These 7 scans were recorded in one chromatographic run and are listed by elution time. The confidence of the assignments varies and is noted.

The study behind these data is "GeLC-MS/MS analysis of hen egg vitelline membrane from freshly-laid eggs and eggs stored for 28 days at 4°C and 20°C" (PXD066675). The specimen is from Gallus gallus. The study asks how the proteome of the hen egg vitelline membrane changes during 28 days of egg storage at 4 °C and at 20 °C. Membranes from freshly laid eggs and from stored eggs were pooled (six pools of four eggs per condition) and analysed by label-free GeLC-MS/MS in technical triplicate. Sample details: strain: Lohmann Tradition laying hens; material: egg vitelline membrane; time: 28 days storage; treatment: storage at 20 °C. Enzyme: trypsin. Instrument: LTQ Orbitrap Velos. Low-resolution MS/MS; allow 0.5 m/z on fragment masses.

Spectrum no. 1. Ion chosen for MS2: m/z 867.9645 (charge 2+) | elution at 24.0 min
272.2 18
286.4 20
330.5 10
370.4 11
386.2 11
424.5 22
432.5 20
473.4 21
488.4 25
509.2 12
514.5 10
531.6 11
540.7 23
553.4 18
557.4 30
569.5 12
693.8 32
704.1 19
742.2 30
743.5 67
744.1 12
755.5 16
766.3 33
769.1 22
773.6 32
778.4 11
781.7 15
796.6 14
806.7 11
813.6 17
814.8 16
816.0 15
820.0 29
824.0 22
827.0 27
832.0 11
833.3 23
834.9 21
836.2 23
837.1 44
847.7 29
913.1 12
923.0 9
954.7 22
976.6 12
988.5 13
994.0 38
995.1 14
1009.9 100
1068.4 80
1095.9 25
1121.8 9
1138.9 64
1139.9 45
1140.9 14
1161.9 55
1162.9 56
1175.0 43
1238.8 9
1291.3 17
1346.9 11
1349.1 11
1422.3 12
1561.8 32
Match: LGQAARPEVAPAPSTGGR [fairly high]
Intensity explained: 19% | Measured neutral mass: 1733.914 Da
Fragment ions:
272.2 18 unassigned
286.4 20 unassigned
330.5 10 unassigned
370.4 11 b4
386.2 11 unassigned
424.5 22 b5-17
432.5 20 unassigned
473.4 21 unassigned
488.4 25 unassigned
509.2 12 unassigned
514.5 10 unassigned
531.6 11 unassigned
540.7 23 unassigned
553.4 18 unassigned
557.4 30 unassigned
569.5 12 unassigned
693.8 32 unassigned
704.1 19 unassigned
742.2 30 unassigned
743.5 67 unassigned
744.1 12 unassigned
755.5 16 unassigned
766.3 33 unassigned
769.1 22 unassigned
773.6 32 unassigned
778.4 11 unassigned
781.7 15 unassigned
796.6 14 y9-17
806.7 11 b8-17
813.6 17 y9
814.8 16 unassigned
816.0 15 unassigned
820.0 29 unassigned
824.0 22 unassigned
827.0 27 unassigned
832.0 11 unassigned
833.3 23 unassigned
834.9 21 unassigned
836.2 23 unassigned
837.1 44 unassigned
847.7 29 unassigned
913.1 12 unassigned
923.0 9 unassigned
954.7 22 unassigned
976.6 12 unassigned
988.5 13 unassigned
994.0 38 b10
995.1 14 b10+i
1009.9 100 unassigned
1068.4 80 unassigned
1095.9 25 unassigned
1121.8 9 y12-17
1138.9 64 y12
1139.9 45 y12+i
1140.9 14 unassigned
1161.9 55 b12
1162.9 56 unassigned
1175.0 43 unassigned
1238.8 9 unassigned
1291.3 17 unassigned
1346.9 11 unassigned
1349.1 11 unassigned
1422.3 12 unassigned
1561.8 32 unassigned

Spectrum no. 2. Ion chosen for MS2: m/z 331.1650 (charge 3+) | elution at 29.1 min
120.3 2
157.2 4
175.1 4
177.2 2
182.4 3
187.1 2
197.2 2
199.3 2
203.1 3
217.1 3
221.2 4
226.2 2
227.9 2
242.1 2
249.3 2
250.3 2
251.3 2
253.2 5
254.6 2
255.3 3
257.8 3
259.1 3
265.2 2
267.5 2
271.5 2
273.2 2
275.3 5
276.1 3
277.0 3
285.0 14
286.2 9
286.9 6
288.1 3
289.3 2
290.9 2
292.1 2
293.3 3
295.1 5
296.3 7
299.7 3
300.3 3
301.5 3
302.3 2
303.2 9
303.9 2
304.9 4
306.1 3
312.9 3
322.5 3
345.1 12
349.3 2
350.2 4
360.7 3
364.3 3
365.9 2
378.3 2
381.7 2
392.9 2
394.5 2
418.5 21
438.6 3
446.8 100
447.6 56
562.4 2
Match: none found
Measured neutral mass: 990.473 Da

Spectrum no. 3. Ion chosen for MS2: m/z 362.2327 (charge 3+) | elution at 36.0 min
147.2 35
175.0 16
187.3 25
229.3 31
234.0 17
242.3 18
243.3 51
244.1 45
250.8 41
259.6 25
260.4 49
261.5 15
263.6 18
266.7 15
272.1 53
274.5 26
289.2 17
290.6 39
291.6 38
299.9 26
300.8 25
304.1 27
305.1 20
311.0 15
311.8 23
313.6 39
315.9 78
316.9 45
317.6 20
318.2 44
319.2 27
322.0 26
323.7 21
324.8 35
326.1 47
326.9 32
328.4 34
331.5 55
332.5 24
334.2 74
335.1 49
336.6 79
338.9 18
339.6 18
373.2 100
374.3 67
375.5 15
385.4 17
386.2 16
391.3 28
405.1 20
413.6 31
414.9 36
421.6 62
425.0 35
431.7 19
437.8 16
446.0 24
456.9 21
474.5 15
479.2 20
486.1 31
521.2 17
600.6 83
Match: SRLQGGLLLK [high]
Intensity explained: 20% | Protein: acid phosphatase (A0A8V0Z7J9) | Residues: 255-264 | Measured neutral mass: 1083.676 Da
Fragment ions:
147.2 35 y1
175.0 16 unassigned
187.3 25 unassigned
229.3 31 unassigned
234.0 17 unassigned
242.3 18 y2-18
243.3 51 unassigned
244.1 45 unassigned
250.8 41 unassigned
259.6 25 unassigned
260.4 49 y2
261.5 15 unassigned
263.6 18 unassigned
266.7 15 unassigned
272.1 53 b5(2+) or y5(2+)
274.5 26 unassigned
289.2 17 unassigned
290.6 39 unassigned
291.6 38 unassigned
299.9 26 unassigned
300.8 25 unassigned
304.1 27 unassigned
305.1 20 unassigned
311.0 15 unassigned
311.8 23 unassigned
313.6 39 unassigned
315.9 78 unassigned
316.9 45 unassigned
317.6 20 unassigned
318.2 44 unassigned
319.2 27 unassigned
322.0 26 unassigned
323.7 21 unassigned
324.8 35 unassigned
326.1 47 unassigned
326.9 32 unassigned
328.4 34 unassigned
331.5 55 unassigned
332.5 24 unassigned
334.2 74 unassigned
335.1 49 unassigned
336.6 79 unassigned
338.9 18 unassigned
339.6 18 unassigned
373.2 100 y3
374.3 67 unassigned
375.5 15 unassigned
385.4 17 unassigned
386.2 16 unassigned
391.3 28 unassigned
405.1 20 unassigned
413.6 31 b8(2+)
414.9 36 unassigned
421.6 62 y8(2+)
425.0 35 unassigned
431.7 19 unassigned
437.8 16 unassigned
446.0 24 unassigned
456.9 21 unassigned
474.5 15 unassigned
479.2 20 unassigned
486.1 31 unassigned
521.2 17 unassigned
600.6 83 y6

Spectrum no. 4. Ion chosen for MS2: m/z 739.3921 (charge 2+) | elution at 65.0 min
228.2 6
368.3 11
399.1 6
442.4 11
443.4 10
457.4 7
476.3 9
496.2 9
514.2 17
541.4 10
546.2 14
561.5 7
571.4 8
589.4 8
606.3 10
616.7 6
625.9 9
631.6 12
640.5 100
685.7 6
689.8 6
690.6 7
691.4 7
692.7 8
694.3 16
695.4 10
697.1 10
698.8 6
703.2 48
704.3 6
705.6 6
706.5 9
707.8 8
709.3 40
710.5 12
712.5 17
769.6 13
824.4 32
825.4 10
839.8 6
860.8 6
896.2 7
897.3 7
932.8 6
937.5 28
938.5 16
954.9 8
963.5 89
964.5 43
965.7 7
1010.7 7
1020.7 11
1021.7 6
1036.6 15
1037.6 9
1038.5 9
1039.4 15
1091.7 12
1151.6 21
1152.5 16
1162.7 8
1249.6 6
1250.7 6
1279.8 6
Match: VVKDVLDYFHSR [high]
Intensity explained: 39% | Measured neutral mass: 1476.770 Da
Fragment ions:
228.2 6 unassigned
368.3 11 unassigned
399.1 6 y3
442.4 11 b4
443.4 10 unassigned
457.4 7 unassigned
476.3 9 unassigned
496.2 9 unassigned
514.2 17 unassigned
541.4 10 b5
546.2 14 y4
561.5 7 unassigned
571.4 8 unassigned
589.4 8 unassigned
606.3 10 unassigned
616.7 6 unassigned
625.9 9 unassigned
631.6 12 unassigned
640.5 100 y10(2+)
685.7 6 unassigned
689.8 6 unassigned
690.6 7 unassigned
691.4 7 unassigned
692.7 8 unassigned
694.3 16 unassigned
695.4 10 unassigned
697.1 10 unassigned
698.8 6 unassigned
703.2 48 unassigned
704.3 6 unassigned
705.6 6 unassigned
706.5 9 unassigned
707.8 8 unassigned
709.3 40 y5
710.5 12 y5+i
712.5 17 unassigned
769.6 13 b7
824.4 32 y6
825.4 10 y6+i
839.8 6 unassigned
860.8 6 unassigned
896.2 7 unassigned
897.3 7 unassigned
932.8 6 unassigned
937.5 28 y7
938.5 16 y7+i
954.9 8 unassigned
963.5 89 unassigned
964.5 43 unassigned
965.7 7 unassigned
1010.7 7 unassigned
1020.7 11 unassigned
1021.7 6 unassigned
1036.6 15 y8
1037.6 9 y8+i
1038.5 9 unassigned
1039.4 15 unassigned
1091.7 12 unassigned
1151.6 21 y9
1152.5 16 y9+i
1162.7 8 unassigned
1249.6 6 unassigned
1250.7 6 unassigned
1279.8 6 y10

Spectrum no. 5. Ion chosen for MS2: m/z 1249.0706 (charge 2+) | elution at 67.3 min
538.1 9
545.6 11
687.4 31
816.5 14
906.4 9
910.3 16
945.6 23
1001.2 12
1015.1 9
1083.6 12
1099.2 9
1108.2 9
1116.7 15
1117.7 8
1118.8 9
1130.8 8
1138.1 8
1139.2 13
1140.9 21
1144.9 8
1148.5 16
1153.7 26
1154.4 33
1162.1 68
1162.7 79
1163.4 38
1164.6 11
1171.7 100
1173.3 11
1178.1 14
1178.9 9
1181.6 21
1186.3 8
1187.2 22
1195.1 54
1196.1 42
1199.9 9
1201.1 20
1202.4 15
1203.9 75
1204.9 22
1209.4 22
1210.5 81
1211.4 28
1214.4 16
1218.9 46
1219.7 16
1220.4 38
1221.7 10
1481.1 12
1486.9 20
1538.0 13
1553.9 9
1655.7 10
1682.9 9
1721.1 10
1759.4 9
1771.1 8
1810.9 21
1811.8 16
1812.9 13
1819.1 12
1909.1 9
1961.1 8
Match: C[Carbamidomethyl]AALRDEEAFTSWAARPC[Carbamidomethyl]TER [fairly high]
Intensity explained: 15% | Measured neutral mass: 2496.127 Da
Fragment ions:
538.1 9 unassigned
545.6 11 unassigned
687.4 31 b6
816.5 14 b7
906.4 9 unassigned
910.3 16 unassigned
945.6 23 b8
1001.2 12 unassigned
1015.1 9 unassigned
1083.6 12 unassigned
1099.2 9 unassigned
1108.2 9 unassigned
1116.7 15 unassigned
1117.7 8 unassigned
1118.8 9 unassigned
1130.8 8 unassigned
1138.1 8 unassigned
1139.2 13 unassigned
1140.9 21 unassigned
1144.9 8 unassigned
1148.5 16 unassigned
1153.7 26 unassigned
1154.4 33 unassigned
1162.1 68 b20(2+)
1162.7 79 unassigned
1163.4 38 b10
1164.6 11 unassigned
1171.7 100 unassigned
1173.3 11 unassigned
1178.1 14 unassigned
1178.9 9 unassigned
1181.6 21 unassigned
1186.3 8 unassigned
1187.2 22 unassigned
1195.1 54 unassigned
1196.1 42 unassigned
1199.9 9 unassigned
1201.1 20 unassigned
1202.4 15 unassigned
1203.9 75 unassigned
1204.9 22 unassigned
1209.4 22 unassigned
1210.5 81 unassigned
1211.4 28 unassigned
1214.4 16 unassigned
1218.9 46 unassigned
1219.7 16 unassigned
1220.4 38 unassigned
1221.7 10 unassigned
1481.1 12 unassigned
1486.9 20 unassigned
1538.0 13 unassigned
1553.9 9 unassigned
1655.7 10 unassigned
1682.9 9 unassigned
1721.1 10 unassigned
1759.4 9 unassigned
1771.1 8 unassigned
1810.9 21 y15
1811.8 16 y15+i
1812.9 13 unassigned
1819.1 12 unassigned
1909.1 9 unassigned
1961.1 8 unassigned

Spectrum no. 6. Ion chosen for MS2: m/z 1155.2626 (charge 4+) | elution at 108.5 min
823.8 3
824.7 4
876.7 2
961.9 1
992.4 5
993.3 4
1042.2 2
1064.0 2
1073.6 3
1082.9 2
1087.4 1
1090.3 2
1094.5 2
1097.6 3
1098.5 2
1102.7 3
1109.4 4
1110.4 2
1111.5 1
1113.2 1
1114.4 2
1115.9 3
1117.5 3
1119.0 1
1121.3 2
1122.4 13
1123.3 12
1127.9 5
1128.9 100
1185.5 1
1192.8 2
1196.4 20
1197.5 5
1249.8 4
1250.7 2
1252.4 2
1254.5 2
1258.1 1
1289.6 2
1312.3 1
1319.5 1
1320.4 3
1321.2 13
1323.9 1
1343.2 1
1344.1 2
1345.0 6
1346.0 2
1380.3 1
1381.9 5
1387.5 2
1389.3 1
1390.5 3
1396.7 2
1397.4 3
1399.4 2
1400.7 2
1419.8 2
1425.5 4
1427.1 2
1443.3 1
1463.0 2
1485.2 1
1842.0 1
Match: unassigned
Measured neutral mass: 4617.021 Da

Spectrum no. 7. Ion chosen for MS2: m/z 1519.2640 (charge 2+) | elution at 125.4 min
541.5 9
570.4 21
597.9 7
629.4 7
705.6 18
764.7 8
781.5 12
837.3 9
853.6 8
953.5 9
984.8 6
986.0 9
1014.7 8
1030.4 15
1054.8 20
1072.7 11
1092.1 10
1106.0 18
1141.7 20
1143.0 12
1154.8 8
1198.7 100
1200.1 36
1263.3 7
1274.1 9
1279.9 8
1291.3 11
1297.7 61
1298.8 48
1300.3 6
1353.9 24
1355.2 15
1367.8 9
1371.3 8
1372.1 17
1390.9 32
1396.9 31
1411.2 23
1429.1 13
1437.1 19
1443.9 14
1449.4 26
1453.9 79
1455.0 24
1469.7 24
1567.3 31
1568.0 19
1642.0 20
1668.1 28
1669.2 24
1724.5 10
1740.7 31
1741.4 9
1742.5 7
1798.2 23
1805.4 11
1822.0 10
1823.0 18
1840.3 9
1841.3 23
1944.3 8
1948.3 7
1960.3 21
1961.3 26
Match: GC[Carbamidomethyl]PAALPLANIYETLGVVGSATTQLYSDR [fairly high]
Intensity explained: 56% | Measured neutral mass: 3036.513 Da
Fragment ions:
541.5 9 unassigned
570.4 21 b6
597.9 7 unassigned
629.4 7 unassigned
705.6 18 unassigned
764.7 8 y6-17
781.5 12 y6
837.3 9 unassigned
853.6 8 unassigned
953.5 9 unassigned
984.8 6 unassigned
986.0 9 unassigned
1014.7 8 unassigned
1030.4 15 unassigned
1054.8 20 y9
1072.7 11 unassigned
1092.1 10 unassigned
1106.0 18 unassigned
1141.7 20 y10
1143.0 12 unassigned
1154.8 8 unassigned
1198.7 100 y11
1200.1 36 unassigned
1263.3 7 unassigned
1274.1 9 unassigned
1279.9 8 unassigned
1291.3 11 y24(2+)
1297.7 61 y12
1298.8 48 y12+i
1300.3 6 unassigned
1353.9 24 b13-17
1355.2 15 unassigned
1367.8 9 unassigned
1371.3 8 unassigned
1372.1 17 unassigned
1390.9 32 unassigned
1396.9 31 y13
1411.2 23 y27(2+)
1429.1 13 unassigned
1437.1 19 unassigned
1443.9 14 a14
1449.4 26 unassigned
1453.9 79 y14
1455.0 24 y14+i
1469.7 24 unassigned
1567.3 31 y15
1568.0 19 unassigned
1642.0 20 b16
1668.1 28 y16
1669.2 24 y16+i
1724.5 10 unassigned
1740.7 31 unassigned
1741.4 9 unassigned
1742.5 7 unassigned
1798.2 23 unassigned
1805.4 11 unassigned
1822.0 10 b18-18
1823.0 18 b18-17
1840.3 9 b18
1841.3 23 unassigned
1944.3 8 unassigned
1948.3 7 unassigned
1960.3 21 y18
1961.3 26 y18+i